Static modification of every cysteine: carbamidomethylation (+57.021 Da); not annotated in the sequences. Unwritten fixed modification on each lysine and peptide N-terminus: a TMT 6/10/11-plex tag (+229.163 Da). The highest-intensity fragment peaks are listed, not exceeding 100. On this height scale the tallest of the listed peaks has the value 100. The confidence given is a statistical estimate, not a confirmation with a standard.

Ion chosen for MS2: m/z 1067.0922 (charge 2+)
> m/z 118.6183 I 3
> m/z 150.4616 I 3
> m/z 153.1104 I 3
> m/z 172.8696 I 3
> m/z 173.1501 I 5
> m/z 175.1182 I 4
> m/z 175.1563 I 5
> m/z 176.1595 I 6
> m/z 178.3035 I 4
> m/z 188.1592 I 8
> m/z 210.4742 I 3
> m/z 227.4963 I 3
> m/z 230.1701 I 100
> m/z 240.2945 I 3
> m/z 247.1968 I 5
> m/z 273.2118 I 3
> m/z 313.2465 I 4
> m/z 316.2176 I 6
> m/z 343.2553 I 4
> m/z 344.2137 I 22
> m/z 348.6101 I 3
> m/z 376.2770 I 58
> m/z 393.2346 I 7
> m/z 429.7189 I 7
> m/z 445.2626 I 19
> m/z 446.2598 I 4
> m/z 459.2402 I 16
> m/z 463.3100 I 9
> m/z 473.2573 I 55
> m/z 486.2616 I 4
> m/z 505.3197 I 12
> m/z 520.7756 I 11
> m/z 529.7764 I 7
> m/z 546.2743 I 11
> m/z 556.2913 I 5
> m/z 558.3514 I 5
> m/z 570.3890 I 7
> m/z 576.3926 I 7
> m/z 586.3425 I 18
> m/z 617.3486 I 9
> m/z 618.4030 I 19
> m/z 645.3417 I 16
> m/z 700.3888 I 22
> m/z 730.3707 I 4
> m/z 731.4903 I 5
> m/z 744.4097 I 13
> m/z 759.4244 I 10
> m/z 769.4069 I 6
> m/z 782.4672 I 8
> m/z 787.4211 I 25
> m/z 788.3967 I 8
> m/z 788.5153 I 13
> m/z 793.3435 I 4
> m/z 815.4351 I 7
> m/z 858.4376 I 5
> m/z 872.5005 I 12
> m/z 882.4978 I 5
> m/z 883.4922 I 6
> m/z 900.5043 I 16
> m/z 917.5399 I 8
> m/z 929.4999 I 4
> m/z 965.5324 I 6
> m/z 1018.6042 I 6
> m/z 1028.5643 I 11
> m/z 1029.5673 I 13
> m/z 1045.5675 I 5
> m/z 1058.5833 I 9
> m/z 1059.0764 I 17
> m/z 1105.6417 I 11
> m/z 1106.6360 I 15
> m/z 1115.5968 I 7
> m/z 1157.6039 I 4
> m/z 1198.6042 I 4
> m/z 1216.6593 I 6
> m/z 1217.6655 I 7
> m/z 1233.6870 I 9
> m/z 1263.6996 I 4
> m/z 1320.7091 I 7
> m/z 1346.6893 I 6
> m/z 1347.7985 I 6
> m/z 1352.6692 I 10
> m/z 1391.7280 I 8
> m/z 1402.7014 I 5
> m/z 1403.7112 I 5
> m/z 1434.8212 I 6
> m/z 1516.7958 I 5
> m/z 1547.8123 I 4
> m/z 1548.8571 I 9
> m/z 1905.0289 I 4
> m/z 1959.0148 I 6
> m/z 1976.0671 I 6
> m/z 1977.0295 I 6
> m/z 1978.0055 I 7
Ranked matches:
#1 NEINSIQSTEGLLEK	99%
Chemical formula: C86[13C]8H159N21[15N]2O32; Precursor mass error: -1.5 ppm; Cleavages seen: 14 of 14; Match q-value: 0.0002; From protein: Mediator of RNA polymerase II transcription subunit 17 (Med17, Q8VCD5); Stretches of unproven order: none
Ions assigned:
230.1701: intact tag
316.2176: a1
344.2137: b1
376.2770: y1
445.2626: a2
473.2573: b2
505.3197: y2
558.3514: a3
586.3425: b3
617.3486: y9 2+
618.4030: y3
700.3888: b4
731.4903: y4
759.4244: a5
769.4069: b5-H2O
787.4211: b5
788.5153: y5
882.4978: b6-H2O
900.5043: b6
917.5399: y6
1018.6042: y7
1028.5643: b7
1029.5673: b7 isotope
1058.5833: parent-NH3 2+
1059.0764: parent-NH3 2+ isotope
1105.6417: y8
1106.6360: y8 isotope
1115.5968: b8
1216.6593: b9
1217.6655: b9 isotope
1233.6870: y9
1402.7014: b11
1403.7112: b11 isotope

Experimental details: The study covers Homo sapiens and Mus musculus. The sample: method: TMT isobaric labelling, high pH reversed-phase fractionation, nanoLC-MS/MS DDA; fraction: fraction 10. Protein digestion was performed with trypsin. Fragmentation used: HCD.